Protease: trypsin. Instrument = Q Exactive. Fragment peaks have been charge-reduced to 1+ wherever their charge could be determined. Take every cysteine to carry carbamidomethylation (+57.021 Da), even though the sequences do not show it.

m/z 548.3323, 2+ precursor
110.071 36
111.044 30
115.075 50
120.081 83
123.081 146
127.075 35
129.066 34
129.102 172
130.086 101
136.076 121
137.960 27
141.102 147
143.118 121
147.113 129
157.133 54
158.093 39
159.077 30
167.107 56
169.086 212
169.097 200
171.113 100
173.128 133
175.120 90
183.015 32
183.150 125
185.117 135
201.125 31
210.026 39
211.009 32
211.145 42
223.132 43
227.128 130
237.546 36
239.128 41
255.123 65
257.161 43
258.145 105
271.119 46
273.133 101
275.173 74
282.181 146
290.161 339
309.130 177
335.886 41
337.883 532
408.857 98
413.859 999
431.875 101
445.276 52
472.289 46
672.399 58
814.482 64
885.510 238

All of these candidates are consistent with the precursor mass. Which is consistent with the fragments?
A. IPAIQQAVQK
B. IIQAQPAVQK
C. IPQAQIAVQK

A, i.e. IPAIQQAVQK. Matched ions (b and y): 7 for A, 3 for B and 5 for C.

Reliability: secure, 98%
Ion assignments: 147.113 [y1], 275.173 [y2], 445.276 [y4], 814.482 [y7], 885.510 [y8], 211.145 [b2], 282.181 [b3], 129.102 [y1-H2O], 130.086 [y1-NH3], 257.161 [y2-H2O], 258.145 [y2-NH3], 183.150 [a2]